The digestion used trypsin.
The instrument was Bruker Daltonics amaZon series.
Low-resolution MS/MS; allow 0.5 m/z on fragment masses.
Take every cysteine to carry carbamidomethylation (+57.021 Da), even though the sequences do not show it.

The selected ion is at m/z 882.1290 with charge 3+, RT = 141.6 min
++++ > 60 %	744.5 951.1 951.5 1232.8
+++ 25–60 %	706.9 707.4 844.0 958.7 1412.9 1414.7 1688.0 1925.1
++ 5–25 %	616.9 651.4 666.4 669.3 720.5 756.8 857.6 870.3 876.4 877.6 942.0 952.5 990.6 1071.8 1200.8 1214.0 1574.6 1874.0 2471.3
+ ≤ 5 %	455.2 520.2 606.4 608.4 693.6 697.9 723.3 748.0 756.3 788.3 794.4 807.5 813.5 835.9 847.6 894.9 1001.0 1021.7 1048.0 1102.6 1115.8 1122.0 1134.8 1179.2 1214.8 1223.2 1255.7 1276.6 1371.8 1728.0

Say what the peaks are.
| m/z | ion |
|---|---|
| 616.9 | b11^2+ |
| 697.9 | y12-H2O^2+ |
| 707.4 | y12^2+ |
| 720.5 | b6 |
| 723.3 | b13^2+ |
| 744.5 | y6 |
| 756.8 | y13^2+ |
| 844.0 | b15^2+ |
| 857.6 | y7 |
| 870.3 | y15^2+ |
| 876.4 | precursor-H2O^3+ |
| 894.9 | b16^2+ |
| 942.0 | b17-H2O^2+ |
| 951.1 | b17^2+ |
| 958.7 | y8 |
| 990.6 | b18-H2O^2+ |
| 1071.8 | y9 |
| 1115.8 | b10-H2O |
| 1122.0 | b20^2+ |
| 1200.8 | y10 |
| 1223.2 | y21^2+ |
| 1232.8 | b11 |
| 1412.9 | y12 |
| 1925.1 | y17 |

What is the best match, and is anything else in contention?
AKEYIDKGDLVPDEITIPMILDR (prob. 99%)

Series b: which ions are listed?
b6, b11, b13, b15, b16, b17 and b20.

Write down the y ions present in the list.
y6, y7, y8, y9, y10, y12, y13, y15, y17 and y21.

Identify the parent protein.
Adenylate kinase (adk, A0A975BKU8), residues 49 to 71.